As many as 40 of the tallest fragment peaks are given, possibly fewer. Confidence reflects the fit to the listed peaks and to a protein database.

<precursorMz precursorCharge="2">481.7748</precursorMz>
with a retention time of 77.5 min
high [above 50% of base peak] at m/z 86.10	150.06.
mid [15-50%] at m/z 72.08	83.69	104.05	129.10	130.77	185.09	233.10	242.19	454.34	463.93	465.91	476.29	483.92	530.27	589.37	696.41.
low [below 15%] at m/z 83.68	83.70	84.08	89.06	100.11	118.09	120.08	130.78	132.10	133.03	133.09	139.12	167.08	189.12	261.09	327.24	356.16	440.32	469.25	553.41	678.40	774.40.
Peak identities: y1 = 150.06, y4 = 476.29, y5 = 589.37, b2 = 261.09, b3-H2O = 356.16, b4-H2O = 469.25, b6-H2O = 696.41, a2 = 233.10, int. LK = 242.19, int. KVV = 327.24, int. LKVV = 440.32, int. ILKV = 454.34, Imm-V = 72.08, Imm-K-NH3 = 84.08, Imm-L/I = 86.10, Imm-M = 104.05
Candidate: EMILKVVM - secure
Modified residues: none | Observed mass: 961.535 Da

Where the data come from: Sample organism: Homo sapiens. Conditions of this sample: material: lung tumor tissue; clinical group: non-small cell lung carcinoma; extract: MHC class I immunoprecipitation (W6/32), eluted peptides. The peptides under study were measured in the absence of a protease digestion step. The peptides were measured on orbitrap.